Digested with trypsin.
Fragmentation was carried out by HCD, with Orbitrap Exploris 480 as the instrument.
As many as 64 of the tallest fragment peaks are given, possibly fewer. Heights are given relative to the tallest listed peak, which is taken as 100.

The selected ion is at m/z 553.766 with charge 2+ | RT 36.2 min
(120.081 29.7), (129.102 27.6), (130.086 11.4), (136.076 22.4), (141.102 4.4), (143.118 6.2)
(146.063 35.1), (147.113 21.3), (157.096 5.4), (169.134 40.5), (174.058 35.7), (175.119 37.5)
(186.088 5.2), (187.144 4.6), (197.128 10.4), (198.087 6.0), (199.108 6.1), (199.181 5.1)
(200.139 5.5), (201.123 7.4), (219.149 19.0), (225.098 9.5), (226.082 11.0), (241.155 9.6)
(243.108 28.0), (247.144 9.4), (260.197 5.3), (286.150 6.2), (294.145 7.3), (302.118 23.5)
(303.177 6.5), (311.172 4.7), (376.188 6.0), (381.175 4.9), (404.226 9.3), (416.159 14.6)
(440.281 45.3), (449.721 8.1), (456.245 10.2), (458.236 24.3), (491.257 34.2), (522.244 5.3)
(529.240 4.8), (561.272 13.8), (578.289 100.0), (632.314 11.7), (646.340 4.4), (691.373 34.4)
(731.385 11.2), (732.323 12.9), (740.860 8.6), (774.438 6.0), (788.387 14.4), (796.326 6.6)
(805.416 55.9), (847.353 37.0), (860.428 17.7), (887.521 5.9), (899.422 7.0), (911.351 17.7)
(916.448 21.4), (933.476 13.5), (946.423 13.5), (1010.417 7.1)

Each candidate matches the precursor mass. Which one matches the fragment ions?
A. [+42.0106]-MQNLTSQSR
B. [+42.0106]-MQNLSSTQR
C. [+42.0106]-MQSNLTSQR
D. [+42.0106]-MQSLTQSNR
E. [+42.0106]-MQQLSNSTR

(B)
The b and y ion matches total 9 for A, 12 for B, 7 for C, 6 for D and 5 for E.

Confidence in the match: 0.99
Ions assigned:
578.289	y5
805.416	y7
175.119	y1
174.058	b1
146.063	a1
691.373	y6
491.257	y4
243.108	QN internal
458.236	y8-H2O^2
302.118	b2
916.448	y8-NH3
416.159	b3
788.387	y7-NH3
933.476	y8
404.226	y3
201.123	LS internal
303.177	y2
286.150	y2-NH3
529.240	b4